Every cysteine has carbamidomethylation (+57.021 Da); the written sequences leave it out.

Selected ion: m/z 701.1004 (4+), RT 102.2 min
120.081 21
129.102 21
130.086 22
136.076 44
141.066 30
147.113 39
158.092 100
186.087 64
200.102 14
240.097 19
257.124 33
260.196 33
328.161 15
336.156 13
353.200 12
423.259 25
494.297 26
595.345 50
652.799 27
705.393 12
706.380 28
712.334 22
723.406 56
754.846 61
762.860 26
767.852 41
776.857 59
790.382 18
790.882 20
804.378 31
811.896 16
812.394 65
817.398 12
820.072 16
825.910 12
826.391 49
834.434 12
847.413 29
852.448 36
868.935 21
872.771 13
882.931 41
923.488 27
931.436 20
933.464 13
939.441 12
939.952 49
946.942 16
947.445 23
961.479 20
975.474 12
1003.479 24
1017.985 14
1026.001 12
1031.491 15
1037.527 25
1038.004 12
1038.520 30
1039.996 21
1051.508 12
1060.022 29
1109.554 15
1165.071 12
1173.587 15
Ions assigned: 147.113 [y1 +K], 260.196 [y2 +L], 423.259 [y3 +Y], 494.297 [y4 +A], 595.345 [y5 +T], 723.406 [y6 +Q], 852.448 [y7 +E], 923.488 [y8 +A], 1037.527 [y9 +N], 946.942 [y16++], 1003.479 [y17++ +L], 1060.022 [y18++ +L], 1109.554 [y19++ +V], 1173.587 [y20++ +Q], 186.087 [b2 +NA], 257.124 [b3 +A], 328.161 [b4 +A], 129.102 [y1-H2O], 130.086 [y1-NH3], 705.393 [y6-H2O], 706.380 [y6-NH3], 353.200 [y6-H2O++], 834.434 [y7-H2O], 1051.508 [y18-NH3++], 1165.071 [y20-NH3++], 240.097 [b3-NH3], 158.092 [a2], 200.102 [internal AQ], 336.156 [internal TAY], 120.081 [Imm-F], 136.076 [Imm-Y], 947.445 [y16++ M+1]
Best hit: NAAAQQVLLENNFTVINAEQTAYLK + a calcium ion in place of two protons (+37.947 Da) (site open)
Chance of being right: 0.90
Observed mass: 2800.372 Da

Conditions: Enzymatic digestion was performed using trypsin. The measurements used Orbitrap Exploris 480 as the mass spectrometer and HCD for fragmentation.